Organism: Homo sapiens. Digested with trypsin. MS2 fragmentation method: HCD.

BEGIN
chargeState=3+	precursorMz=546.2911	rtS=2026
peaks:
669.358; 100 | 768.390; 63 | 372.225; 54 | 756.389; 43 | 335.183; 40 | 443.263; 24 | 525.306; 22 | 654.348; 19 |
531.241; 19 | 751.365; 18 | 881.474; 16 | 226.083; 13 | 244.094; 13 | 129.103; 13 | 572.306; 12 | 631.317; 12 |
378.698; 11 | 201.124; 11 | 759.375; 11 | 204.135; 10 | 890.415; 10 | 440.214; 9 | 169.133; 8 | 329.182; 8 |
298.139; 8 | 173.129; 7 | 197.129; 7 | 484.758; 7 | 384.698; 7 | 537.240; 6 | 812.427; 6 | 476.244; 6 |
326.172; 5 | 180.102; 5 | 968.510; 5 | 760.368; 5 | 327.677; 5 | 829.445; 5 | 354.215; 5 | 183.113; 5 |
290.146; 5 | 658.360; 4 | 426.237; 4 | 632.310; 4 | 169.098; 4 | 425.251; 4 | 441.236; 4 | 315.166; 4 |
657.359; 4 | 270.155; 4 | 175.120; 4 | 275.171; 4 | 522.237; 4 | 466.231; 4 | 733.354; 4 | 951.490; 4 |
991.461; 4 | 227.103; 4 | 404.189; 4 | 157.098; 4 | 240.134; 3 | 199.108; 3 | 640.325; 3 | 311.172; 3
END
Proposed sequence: KQ(+0.98)APVENISPEAPAGK
ID confidence: secure
Modified residues: deamidation on Q2; Calculated monoisotopic mass: 1635.8468 Da; Precursor mass error: +2.8 ppm; Explained intensity: 83%; Residues the ladder does not order: K1-A3, G15-K16
Peak assignments:
y1-H2O: 129.103
internal AP: 169.098
internal PV-CO: 169.133
internal IS-CO: 173.129
internal IS-H2O: 183.113
internal PV: 197.129
internal PE-CO: 199.108
internal IS: 201.124
y2: 204.135
internal EN-H2O: 226.083
internal PE: 227.103
b2-H2O: 240.134
internal EN: 244.094
y3: 275.171
internal Q(+0.98)AP: 298.139
b3-H2O: 311.172
internal NIS: 315.166
internal PVE: 326.172
b6++: 327.677
b3: 329.182
y7++: 335.183
y4-H2O: 354.215
y4: 372.225
y8++: 378.698
b7++: 384.698
b4: 426.237
internal PVEN: 440.214
b8++: 441.236
y5: 443.263
internal PEAPA: 466.231
b9-NH3++: 476.244
b9++: 484.758
b5: 525.306
y6: 572.306
b6: 654.348
y7: 669.358
b7-NH3: 751.365
y8: 756.389
b7: 768.390
b8: 881.474
b9-NH3: 951.490
b9: 968.510